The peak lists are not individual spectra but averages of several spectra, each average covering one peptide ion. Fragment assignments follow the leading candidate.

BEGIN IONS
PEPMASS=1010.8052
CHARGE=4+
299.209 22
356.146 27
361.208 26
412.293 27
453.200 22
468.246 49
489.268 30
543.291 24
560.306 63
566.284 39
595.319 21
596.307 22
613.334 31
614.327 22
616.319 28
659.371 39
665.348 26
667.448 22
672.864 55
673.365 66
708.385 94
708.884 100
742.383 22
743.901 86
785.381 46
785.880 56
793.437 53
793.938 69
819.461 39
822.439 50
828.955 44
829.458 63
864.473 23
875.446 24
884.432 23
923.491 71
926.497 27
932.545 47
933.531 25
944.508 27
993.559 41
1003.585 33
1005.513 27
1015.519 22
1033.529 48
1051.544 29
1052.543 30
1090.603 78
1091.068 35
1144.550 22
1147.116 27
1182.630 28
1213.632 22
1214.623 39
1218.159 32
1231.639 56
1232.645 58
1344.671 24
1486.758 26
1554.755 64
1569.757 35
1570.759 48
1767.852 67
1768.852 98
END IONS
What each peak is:
y8 819.46
y9 +I 932.55
y10 +A 1003.59
y11 +S 1090.60
y19-17(2+) 933.53
b9-18 993.56
Candidate: IDLIDNTILFSAMAEVRPSAVLPLAADLSAINASSLTVK
ID confidence: 60%
Next best: another sequence or form (prob. 40%)

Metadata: Sample from Escherichia coli. The method of fragmentation was HCD.